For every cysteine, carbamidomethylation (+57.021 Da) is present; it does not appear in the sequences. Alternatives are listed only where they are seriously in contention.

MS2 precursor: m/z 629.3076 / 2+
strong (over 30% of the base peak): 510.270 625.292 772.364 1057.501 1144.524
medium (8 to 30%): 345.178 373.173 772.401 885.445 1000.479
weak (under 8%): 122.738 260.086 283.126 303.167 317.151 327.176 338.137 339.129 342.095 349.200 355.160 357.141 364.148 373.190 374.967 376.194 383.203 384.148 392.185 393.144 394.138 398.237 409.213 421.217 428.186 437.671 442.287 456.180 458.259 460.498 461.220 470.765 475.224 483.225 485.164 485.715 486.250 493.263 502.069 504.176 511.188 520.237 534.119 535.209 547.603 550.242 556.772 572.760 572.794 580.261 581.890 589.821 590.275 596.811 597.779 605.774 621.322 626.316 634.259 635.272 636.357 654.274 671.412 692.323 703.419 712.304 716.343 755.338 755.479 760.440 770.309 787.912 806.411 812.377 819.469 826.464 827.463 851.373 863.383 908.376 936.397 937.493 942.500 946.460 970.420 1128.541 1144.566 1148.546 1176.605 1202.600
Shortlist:
- ISGDIFDTFSR (prob. 0.99)
PTMs: none; Molecular formula: C56H84N14O19; Share of listed intensity explained: 62%; Cleavages seen: 8 of 10; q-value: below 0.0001; Measured neutral mass: 1256.601 Da
Fragment matches:
internal SGD: 260.086
a4: 345.178
b4-H2O: 355.160
internal FDT: 364.148
b4: 373.173
y3-NH3: 392.185
y3: 409.213
a5: 458.259
b5: 486.250
y4: 510.270
y9-H2O^2: 520.237
y10^2: 572.760
y5: 625.292
y6-NH3: 755.338
y6: 772.364
y7: 885.445
y8: 1000.479
y9: 1057.501
y10: 1144.524

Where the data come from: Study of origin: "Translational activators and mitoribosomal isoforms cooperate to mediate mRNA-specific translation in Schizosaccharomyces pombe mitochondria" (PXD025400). The sample originates from Schizosaccharomyces pombe 927. Conditions of this sample: material: mitochondria; extract: anti-cMyc immunoprecipitate. Proteins were cut into peptides with trypsin. Tandem mass spectra were obtained on timsTOF Pro.